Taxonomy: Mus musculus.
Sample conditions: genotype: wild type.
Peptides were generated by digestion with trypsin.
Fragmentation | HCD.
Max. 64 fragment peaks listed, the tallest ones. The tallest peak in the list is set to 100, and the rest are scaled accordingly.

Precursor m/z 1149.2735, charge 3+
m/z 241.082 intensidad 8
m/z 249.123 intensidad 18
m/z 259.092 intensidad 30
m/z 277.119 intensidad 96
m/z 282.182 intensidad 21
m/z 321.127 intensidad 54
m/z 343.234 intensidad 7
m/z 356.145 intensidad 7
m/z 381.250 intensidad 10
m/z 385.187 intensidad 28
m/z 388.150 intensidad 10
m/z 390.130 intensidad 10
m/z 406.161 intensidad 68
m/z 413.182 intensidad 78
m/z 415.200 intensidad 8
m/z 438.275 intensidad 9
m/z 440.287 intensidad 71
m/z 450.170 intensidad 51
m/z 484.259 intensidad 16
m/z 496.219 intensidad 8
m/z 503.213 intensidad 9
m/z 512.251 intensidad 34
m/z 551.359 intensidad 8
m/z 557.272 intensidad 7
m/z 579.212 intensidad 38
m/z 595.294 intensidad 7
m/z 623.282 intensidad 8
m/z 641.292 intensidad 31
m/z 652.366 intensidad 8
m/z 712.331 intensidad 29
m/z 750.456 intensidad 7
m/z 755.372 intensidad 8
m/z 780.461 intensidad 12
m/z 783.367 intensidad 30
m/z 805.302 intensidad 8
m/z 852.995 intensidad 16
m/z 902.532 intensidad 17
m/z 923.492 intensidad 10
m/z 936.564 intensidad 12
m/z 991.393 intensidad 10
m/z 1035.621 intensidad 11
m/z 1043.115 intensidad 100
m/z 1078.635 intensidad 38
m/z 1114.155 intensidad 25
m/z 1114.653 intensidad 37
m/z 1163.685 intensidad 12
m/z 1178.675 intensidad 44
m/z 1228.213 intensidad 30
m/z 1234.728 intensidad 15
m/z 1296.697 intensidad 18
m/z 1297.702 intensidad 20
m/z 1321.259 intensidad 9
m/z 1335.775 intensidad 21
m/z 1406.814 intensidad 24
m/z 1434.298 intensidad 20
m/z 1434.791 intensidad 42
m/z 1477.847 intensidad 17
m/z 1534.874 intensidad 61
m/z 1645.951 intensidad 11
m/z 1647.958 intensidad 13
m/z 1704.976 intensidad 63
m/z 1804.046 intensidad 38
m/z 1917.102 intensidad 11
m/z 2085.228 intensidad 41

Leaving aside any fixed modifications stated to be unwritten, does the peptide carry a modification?
Yes. On the peptide: acetylation on the N-terminus.

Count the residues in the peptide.
33 amino acid residues.

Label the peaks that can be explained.
y3 (343.234), y4 (440.287), y8 (780.461), y9 (936.564), y10 (1035.621), y11 (1163.685), y12 (1234.728), y13 (1335.775), y14 (1406.814), y15 (1477.847), y16 (1534.874), y17 (1647.958), y18 (1704.976), y18++ (852.995), y19 (1804.046), y19++ (902.532), y22 (2085.228), y22++ (1043.115), y23++ (1078.635), y24++ (1114.155), y25++ (1178.675), y26++ (1228.213), y27++ (1321.259), y29++ (1434.298), b2 (321.127), b3 (450.170), b4 (579.212), b6 (805.302), b7 (991.393), internal EE-H2O (241.082), internal FE-CO (249.123), internal EE (259.092), internal FE (277.119), internal PAI (282.182), internal EEP (356.145), internal PAIV (381.250), internal FEE-H2O (388.150), internal FEE (406.161), internal PEW (413.182), internal EWV (415.200), internal PAIVG (438.275), internal FEEP (503.213), internal PEWV (512.251), internal PAIVGL (551.359), internal PEWVE (641.292), internal PEWVEA (712.331), y24++ M+1 (1114.653), y29++ M+1 (1434.791)

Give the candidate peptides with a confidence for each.
1) (+42.01)-MFEEPEWVEAAPAIVGLGAATAQVRPATAPPVK - very likely, 90%